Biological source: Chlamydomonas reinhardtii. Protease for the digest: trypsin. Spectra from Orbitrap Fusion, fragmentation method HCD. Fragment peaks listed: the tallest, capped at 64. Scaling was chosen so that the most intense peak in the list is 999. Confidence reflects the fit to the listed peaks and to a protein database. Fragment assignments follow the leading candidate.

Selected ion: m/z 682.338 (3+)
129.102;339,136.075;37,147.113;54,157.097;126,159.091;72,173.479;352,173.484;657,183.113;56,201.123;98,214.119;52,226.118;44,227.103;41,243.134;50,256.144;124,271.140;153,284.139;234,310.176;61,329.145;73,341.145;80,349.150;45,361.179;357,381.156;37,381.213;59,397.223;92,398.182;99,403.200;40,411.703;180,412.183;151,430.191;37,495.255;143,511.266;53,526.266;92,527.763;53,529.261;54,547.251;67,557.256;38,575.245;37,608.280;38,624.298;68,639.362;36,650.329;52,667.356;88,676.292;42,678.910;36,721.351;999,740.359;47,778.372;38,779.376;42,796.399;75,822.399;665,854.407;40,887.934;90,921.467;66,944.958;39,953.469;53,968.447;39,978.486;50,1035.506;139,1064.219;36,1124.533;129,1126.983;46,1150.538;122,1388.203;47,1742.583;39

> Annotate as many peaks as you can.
{"y1 +K": 147.113, "y2 +Y": 310.176, "y3 +A": 381.213, "y4 +N": 495.255, "y5 +E": 624.298, "y6 +P": 721.351, "y6++": 361.179, "y7 +T": 822.399, "y7++": 411.703, "y8 +V": 921.467, "y9 +G": 978.486, "y10 +G": 1035.506, "y11 +D": 1150.538, "y16++": 887.934, "y17++ +N": 944.958, "b2 +GV": 157.097, "b3 +N": 271.140, "b6 +PWI": 667.356, "b7 +E": 796.399, "b11": 1124.533, "b6-NH3": 650.329, "b7-NH3": 779.376, "a2": 129.102, "a6": 639.362, "int(VT-H2O)": 183.113, "int(VT)": 201.123, "int(VN)": 214.119, "int(PE)": 227.103, "int(IE)": 243.134, "int(PW-CO)": 256.144, "int(PW)": 284.139, "int(VDGG)": 329.145, "int(PEN)": 341.145, "int(NAY)": 349.150, "int(PWI)": 397.223, "int(NPW)": 398.182, "int(PENA)": 412.183, "int(NPWI)": 511.266, "int(PWIE)": 526.266, "int(PENAY)": 575.245, "int(PWIEVD)": 740.359, "imm(Y)": 136.075, "imm(W)": 159.091}

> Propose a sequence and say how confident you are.
GVNPWIEVDGGVTPENAYK
P(correct): 99%

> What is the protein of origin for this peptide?
Ribulose-phosphate 3-epimerase (CHLRE_12g511900v5, A8IKW6), residues 208 to 226; it is shared, with other genes numbering 1.

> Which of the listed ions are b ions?
b2, b3, b6, b7 and b11.

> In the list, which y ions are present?
y1, y2, y3, y4, y5, y6, y7, y8, y9, y10, y11, y16 and y17.